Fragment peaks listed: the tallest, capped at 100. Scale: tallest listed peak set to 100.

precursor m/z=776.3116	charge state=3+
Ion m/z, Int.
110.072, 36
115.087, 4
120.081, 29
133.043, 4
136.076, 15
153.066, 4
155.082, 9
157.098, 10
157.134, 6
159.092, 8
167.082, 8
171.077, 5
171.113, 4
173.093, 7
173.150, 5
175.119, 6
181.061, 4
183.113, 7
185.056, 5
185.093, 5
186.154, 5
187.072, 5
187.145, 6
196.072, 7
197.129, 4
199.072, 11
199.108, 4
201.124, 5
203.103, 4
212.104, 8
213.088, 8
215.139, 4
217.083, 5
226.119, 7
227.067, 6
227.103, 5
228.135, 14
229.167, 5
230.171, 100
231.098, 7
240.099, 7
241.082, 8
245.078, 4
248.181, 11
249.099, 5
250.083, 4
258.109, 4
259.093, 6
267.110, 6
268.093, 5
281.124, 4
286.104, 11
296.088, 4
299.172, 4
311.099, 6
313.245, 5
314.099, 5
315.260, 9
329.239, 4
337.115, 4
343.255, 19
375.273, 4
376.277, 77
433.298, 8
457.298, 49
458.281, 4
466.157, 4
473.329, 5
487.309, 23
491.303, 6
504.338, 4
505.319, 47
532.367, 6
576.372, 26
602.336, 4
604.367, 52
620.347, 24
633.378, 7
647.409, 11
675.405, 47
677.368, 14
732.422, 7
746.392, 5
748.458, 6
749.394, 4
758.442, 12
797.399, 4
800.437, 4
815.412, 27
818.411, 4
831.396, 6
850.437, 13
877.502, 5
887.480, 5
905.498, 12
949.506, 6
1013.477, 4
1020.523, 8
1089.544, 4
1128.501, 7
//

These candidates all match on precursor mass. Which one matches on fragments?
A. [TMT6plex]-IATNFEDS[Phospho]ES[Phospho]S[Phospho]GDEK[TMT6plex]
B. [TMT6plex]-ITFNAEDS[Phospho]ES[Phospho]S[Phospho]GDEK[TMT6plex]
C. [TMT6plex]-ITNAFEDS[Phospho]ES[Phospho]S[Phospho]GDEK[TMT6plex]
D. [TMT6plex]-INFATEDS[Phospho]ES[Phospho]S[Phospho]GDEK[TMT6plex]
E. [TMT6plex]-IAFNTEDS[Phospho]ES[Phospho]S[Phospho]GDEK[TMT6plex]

D, namely [TMT6plex]-INFATEDS[Phospho]ES[Phospho]S[Phospho]GDEK[TMT6plex]. Matched b and y ions stand at 7 for A, 7 for B, 7 for C, 10 for D and 8 for E.

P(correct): 98%
Ion assignments: 376.277 [y1 +K[TMT6plex]], 505.319 [y2 +E], 620.347 [y3 +D], 677.368 [y4 +G], 343.255 [b1 +[TMT6plex]-I], 457.298 [b2 +N], 604.367 [b3 +F], 675.405 [b4 +A], 905.498 [b6 +TE], 1020.523 [b7 +D], 487.309 [y2-H2O], 602.336 [y3-H2O], 746.392 [y5-H3PO4], 758.442 [b5-H2O], 887.480 [b6-H2O], 1089.544 [b8-H3PO4], 315.260 [a1], 576.372 [a3], 647.409 [a4], 877.502 [a6], 155.082 [AT-H2O internal], 173.093 [AT internal], 203.103 [TE-CO internal], 213.088 [TE-H2O internal], 217.083 [ED-CO internal], 227.067 [ED-H2O internal], 231.098 [TE internal], 245.078 [ED internal], 120.081 [immonium F], 230.171 [cleaved tag]